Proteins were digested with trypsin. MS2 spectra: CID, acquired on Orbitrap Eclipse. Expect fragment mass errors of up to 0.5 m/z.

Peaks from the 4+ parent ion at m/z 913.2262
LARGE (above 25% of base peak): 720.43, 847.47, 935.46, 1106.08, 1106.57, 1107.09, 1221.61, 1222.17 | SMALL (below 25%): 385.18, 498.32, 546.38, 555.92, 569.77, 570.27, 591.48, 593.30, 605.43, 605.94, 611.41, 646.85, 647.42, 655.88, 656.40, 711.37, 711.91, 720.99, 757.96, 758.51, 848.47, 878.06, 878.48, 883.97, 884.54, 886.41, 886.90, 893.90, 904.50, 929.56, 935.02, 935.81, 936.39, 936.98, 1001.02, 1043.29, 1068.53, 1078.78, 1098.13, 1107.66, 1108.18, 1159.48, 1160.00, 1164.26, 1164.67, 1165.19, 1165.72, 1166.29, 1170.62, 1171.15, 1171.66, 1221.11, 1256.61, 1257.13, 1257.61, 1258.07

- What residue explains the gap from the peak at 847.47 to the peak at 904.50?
  Peak-to-peak difference 57.03; matches glycine (G), residue mass 57.02.

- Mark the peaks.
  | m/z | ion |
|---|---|
| 1164.67 | y12 |
| 757.96 | y15++ +PPR |
| 1001.02 | y20++ |
| 1106.57 | y22++ +PL |
| 1170.62 | y23++ +E |
| 1221.61 | y24++ +T |
| 1257.13 | y25++ +A |
| 883.97 | y26+++ +H |
| 935.46 | y28+++ +GP |
| 546.38 | b3 +[+304.2071]-LGA |
| 847.47 | b5 +WD |
| 904.50 | b6 +G |
| 569.77 | b8++ +PH |
| 605.43 | b9++ +A |
| 655.88 | b10++ +T |
| 720.43 | b11++ +E |
| 1068.53 | b18++ |
| 1165.72 | b20++ +PP |
| 848.47 | b5 isotope |

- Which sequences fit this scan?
  1. [+304.2071]-LGAWDGPHATEPLETGAQPPRPASGEAVLAGHR (0.99)

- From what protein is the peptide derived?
  NADH-quinone oxidoreductase (KY5_4713, A0A291QDF5), residues 699 to 731.

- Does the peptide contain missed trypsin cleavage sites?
  None present.